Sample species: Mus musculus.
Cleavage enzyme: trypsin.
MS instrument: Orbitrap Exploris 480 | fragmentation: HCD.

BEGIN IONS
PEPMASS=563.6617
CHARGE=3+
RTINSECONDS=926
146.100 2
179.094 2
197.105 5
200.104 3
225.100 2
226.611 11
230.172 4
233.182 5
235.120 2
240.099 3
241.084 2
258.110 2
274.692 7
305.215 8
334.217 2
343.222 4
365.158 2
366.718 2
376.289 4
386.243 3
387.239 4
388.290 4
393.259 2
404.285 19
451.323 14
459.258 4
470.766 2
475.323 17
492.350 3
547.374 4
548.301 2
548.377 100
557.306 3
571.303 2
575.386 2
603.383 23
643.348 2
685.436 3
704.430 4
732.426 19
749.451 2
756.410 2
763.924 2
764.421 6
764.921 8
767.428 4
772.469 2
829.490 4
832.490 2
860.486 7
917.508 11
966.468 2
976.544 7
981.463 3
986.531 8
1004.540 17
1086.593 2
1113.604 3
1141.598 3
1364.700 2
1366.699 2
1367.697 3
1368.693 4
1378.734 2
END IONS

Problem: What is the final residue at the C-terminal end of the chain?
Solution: Lysine, i.e. K.

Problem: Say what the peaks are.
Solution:
451.323  y1 +K(tmtpro)
548.377  y2 +P
274.692  y2(2+)
685.436  y3 +H
343.222  y3(2+)
772.469  y4 +S
829.490  y5 +G
1086.593  y7 +EQ
643.348  y9(2+) +AQ
404.285  b1 +(tmtpro)-V
475.323  b2 +A
603.383  b3 +Q
732.426  b4 +E
860.486  b5 +Q
917.508  b6 +G
1004.540  b7 +S
1141.598  b8 +H
571.303  b8(2+)
470.766  y6-17(2+)
986.531  b7-18
376.289  a1
575.386  a3
704.430  a4
832.490  a5
976.544  a7
1113.604  a8
197.105  internal SH-28
200.104  internal AQ
225.100  internal SH
235.120  internal HP
240.099  internal QE-18
258.110  internal QE
305.215  intact tag

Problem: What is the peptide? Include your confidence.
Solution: (tmtpro)-VAQEQGSHPK(tmtpro) (99%)

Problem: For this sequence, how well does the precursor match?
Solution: Calculated m/z: 563.6574; error: +7.7 ppm.

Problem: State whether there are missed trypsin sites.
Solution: None were missed.

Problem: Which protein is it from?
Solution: Myosin-14 (Myh14, Q6URW6), residues 576 to 585.